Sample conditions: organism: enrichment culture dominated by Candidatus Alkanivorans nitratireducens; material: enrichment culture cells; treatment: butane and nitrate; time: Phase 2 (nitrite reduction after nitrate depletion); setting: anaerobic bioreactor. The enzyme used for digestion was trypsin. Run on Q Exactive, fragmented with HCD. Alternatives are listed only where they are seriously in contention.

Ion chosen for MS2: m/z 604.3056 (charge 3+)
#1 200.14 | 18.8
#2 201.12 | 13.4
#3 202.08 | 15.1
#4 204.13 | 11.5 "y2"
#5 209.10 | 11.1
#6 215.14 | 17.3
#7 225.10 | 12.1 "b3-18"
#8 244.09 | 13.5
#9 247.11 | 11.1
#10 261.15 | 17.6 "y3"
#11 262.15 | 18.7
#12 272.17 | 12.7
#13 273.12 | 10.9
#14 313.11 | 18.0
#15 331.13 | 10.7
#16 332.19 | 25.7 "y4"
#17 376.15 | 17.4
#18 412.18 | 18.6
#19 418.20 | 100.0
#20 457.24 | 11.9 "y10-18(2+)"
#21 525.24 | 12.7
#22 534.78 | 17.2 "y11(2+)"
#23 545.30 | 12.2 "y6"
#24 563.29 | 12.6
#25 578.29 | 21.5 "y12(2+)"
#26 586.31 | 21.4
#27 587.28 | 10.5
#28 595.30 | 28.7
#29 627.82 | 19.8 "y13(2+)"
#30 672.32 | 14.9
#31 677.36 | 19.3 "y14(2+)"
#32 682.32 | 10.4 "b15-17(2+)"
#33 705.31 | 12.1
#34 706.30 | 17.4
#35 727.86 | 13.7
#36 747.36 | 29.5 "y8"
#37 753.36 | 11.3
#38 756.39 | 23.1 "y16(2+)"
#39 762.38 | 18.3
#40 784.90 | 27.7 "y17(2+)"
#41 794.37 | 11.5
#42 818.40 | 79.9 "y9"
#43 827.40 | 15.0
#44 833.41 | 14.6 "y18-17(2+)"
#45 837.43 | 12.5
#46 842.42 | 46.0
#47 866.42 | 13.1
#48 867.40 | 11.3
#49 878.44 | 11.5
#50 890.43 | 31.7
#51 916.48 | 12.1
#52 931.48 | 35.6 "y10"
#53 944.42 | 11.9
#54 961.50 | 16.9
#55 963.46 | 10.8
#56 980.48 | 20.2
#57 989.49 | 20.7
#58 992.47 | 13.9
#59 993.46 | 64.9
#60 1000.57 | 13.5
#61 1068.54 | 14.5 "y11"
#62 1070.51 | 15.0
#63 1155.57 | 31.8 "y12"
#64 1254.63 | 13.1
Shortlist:
1. GANGGTVVSHIASDNVAGGK [almost certain, 99%]
Molecular formula: C74H123N25O28; Theoretical neutral mass: 1809.8969 Da; Error: -1.1 ppm; Bond coverage: 13 of 19; Neutral mass: 1809.895 Da